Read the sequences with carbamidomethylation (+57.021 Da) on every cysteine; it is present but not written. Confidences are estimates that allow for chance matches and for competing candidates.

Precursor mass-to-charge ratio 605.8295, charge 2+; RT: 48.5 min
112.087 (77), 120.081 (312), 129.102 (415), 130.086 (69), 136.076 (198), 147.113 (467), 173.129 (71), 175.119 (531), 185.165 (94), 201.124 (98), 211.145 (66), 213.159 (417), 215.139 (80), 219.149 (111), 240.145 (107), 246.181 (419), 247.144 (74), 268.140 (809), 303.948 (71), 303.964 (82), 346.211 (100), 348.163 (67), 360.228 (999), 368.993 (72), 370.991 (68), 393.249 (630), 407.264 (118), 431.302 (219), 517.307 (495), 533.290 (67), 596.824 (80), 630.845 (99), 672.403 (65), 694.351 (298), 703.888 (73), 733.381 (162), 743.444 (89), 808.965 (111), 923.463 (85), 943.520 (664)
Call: (-17.03)-QRPLTDTAGLR [0.99]
PTMs: cyclisation to pyroglutamate on the N-terminus | Formula: C51H87N17O17 | Monoisotopic mass: 1209.6466 Da | Protein's organism: Mus musculus | Residues the ladder does not order: Q1-R2, P3-L4, T5-D6, T7-G9
Peak identities: 112.087 is immonium R-NH3 | 175.119 is y_1 | 240.145 is a_2 | 268.140 is b_2 | 348.163 is b_3-NH3 | 517.307 is y_5 | 596.824 is precursor-H2O++ | 694.351 is b_6 | 733.381 is y_7 | 923.463 is b_9 | 943.520 is y_9

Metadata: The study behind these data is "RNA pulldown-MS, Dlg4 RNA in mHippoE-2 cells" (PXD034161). The biological material was derived from Mus musculus. The sample: strain: mHippoE-2; material: hippocampal cell line lysate; extract: RNA pulldown, streptavidin-agarose, biotin elution. The proteins were cleaved with trypsin. The instrument was Q Exactive HF.